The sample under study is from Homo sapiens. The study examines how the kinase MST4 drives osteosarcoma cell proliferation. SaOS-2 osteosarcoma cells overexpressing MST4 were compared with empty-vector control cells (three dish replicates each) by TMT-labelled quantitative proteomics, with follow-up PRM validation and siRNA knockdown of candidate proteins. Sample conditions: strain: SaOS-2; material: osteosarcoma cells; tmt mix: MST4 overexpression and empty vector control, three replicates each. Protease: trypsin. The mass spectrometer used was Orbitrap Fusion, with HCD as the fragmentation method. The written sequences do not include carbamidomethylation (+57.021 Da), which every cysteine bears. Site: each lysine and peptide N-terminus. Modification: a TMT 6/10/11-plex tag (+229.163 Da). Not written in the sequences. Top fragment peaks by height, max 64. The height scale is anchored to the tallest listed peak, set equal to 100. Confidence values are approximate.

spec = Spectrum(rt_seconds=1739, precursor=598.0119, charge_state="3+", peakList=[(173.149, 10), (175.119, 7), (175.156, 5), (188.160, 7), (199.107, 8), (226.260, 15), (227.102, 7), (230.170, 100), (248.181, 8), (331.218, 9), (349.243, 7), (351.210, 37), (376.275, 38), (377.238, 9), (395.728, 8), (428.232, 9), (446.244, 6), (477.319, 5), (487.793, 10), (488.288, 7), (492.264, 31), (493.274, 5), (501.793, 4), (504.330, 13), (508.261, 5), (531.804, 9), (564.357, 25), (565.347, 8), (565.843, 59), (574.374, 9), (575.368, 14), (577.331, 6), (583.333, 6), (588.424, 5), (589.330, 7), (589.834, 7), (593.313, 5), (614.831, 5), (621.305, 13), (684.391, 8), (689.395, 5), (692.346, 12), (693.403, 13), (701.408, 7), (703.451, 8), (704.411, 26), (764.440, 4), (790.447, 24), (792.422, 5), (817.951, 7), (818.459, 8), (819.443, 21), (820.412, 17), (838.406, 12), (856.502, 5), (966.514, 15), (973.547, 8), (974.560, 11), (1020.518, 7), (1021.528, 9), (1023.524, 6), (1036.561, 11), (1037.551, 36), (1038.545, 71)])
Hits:
1. SRLDVTTPESTK, probability 99%
Modified residues: only the fixed ones; Matched intensity: 32%; Cleavages seen: 7 of 11; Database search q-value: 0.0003; Stretches of unproven order: S1-D4, V5-T6
Interpreted peaks: y1 +K at 376.275; y2 +T at 477.319; y3 +S at 564.357; y4 +E at 693.403; y5 +P at 790.447; y5(2+) at 395.728; y6(2+) +T at 446.244; b4 at 701.408; b4(2+) at 351.210; b7(2+) +VTT at 501.793; b9(2+) +PE at 614.831; b4-NH3 at 684.391; b7-NH3(2+) at 493.274; intact tag at 230.170